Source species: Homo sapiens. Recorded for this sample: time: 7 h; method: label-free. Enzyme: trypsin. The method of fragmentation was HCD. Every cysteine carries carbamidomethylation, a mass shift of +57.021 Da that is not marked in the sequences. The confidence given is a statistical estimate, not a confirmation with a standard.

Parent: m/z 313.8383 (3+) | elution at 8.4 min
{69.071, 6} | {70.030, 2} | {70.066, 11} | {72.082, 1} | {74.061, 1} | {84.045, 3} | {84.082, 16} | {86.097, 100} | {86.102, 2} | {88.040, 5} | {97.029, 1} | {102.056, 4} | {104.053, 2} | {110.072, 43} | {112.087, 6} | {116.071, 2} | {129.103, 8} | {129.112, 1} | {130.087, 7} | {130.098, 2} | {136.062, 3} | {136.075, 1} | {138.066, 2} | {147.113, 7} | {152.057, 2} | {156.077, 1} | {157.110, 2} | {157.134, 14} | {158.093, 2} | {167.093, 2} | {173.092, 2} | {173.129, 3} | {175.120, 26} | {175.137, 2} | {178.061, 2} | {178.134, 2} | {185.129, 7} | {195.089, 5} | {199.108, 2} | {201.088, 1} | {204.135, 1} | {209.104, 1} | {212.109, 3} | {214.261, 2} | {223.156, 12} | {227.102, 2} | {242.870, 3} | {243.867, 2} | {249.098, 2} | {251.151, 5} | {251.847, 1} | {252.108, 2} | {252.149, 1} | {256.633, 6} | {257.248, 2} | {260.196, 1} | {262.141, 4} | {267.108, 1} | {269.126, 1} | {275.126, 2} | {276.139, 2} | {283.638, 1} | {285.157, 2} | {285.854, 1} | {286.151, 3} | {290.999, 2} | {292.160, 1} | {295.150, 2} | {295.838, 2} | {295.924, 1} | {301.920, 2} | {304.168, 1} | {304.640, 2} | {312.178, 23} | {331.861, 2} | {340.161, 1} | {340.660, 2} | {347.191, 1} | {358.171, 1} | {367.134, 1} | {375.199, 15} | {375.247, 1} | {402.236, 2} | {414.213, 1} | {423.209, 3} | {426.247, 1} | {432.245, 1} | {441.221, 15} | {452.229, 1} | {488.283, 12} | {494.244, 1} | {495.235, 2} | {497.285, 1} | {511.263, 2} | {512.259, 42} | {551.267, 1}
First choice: HERQELK
How sure: leaning, 80%
Not ruled out: nothing close
Measured neutral mass: 938.493 Da
Peak identities: 74.061 (y1++), 84.045 (E-H2O immonium), 84.082 (K-NH3 immonium), 86.097 (L/I immonium), 102.056 (E immonium), 110.072 (H immonium), 112.087 (R-NH3 immonium), 129.103 (y1-H2O), 129.112 (R immonium), 130.087 (y1-NH3), 147.113 (y1), 212.109 (b3++), 249.098 (b2-H2O), 260.196 (y2), 267.108 (b2), 276.139 (b4++), 340.660 (b5++), 414.213 (internal-ERQ), 423.209 (b3), 551.267 (b4)